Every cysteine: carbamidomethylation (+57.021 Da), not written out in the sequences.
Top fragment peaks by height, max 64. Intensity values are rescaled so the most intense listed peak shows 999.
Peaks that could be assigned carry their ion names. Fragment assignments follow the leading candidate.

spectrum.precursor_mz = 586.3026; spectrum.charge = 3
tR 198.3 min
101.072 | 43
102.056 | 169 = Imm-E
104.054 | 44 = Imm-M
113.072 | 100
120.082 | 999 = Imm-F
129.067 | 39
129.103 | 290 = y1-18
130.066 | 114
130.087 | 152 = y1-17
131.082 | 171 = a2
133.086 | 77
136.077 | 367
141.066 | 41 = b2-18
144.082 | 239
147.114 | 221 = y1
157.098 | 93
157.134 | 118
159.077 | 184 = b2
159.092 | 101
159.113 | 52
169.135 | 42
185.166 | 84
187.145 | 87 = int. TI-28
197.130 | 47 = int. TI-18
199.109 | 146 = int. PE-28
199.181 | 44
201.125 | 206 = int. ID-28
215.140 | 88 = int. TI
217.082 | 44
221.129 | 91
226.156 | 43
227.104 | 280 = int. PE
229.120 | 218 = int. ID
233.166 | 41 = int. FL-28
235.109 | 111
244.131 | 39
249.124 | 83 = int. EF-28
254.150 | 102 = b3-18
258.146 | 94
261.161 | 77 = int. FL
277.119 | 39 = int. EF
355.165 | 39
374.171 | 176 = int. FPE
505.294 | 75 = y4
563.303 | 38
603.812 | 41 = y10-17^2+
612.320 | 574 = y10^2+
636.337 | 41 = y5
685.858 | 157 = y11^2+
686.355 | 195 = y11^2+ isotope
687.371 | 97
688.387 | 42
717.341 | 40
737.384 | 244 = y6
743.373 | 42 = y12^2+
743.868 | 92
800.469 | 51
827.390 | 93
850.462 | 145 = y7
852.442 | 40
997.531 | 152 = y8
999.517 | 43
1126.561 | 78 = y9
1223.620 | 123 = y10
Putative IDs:
* GTIDFPEFLTMMARK: almost certain, 99%
Mods: none; Molecular formula: C79H125N19O22S2; Monoisotopic mass: 1755.8688 Da; Precursor mass error: +9.8 ppm; Explained intensity: 70%; Backbone bonds with an ion: 11 of 14; Order taken from the database: G1-T2, M12-R14

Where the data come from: The sample derives from Homo sapiens. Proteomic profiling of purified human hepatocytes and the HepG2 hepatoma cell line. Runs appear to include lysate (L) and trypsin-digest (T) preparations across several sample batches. Experimental condition: method: Q Exactive, LC-MS/MS. Which fragmentation method? HCD.